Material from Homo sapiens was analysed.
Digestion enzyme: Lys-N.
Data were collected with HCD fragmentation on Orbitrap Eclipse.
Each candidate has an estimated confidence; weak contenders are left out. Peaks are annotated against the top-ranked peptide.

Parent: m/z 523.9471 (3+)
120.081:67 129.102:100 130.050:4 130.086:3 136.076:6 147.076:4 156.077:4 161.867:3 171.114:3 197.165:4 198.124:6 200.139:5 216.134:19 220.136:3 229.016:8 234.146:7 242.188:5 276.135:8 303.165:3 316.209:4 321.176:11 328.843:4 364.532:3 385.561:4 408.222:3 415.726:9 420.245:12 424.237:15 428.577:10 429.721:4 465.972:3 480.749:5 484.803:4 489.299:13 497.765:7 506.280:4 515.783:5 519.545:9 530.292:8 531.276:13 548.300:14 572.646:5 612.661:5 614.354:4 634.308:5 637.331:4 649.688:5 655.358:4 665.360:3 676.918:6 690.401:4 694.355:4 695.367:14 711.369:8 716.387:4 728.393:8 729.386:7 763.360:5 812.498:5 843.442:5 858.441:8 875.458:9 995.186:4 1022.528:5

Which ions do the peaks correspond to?
- y2 +KS, 234.146
- y3 +S, 321.176
- y4 +V, 420.245
- y5 +Q, 548.300
- y6 +F, 695.367
- b2 +KI, 242.188
- b5 +KED, 614.354
- b6 +N, 728.393
- b7 +F, 875.458
- b8 +F, 1022.528
- y2-H2O, 216.134
- y3-H2O, 303.165
- y5-H2O, 530.292
- y5-NH3, 531.276
- b6-NH3, 711.369
- b7-NH3, 858.441
- b7-NH3^2, 429.721
- imm F, 120.081

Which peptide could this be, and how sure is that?
KIKEDNFFQVSKS (very high)

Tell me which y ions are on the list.
y2, y3, y4, y5 and y6.

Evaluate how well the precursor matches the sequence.
A theoretical m/z of 523.9472 puts the error at -0.2 ppm.

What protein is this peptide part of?
Riboflavin kinase (RFK, Q969G6), residues 137 to 149.

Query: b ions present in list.
b2, b5, b6, b7 and b8.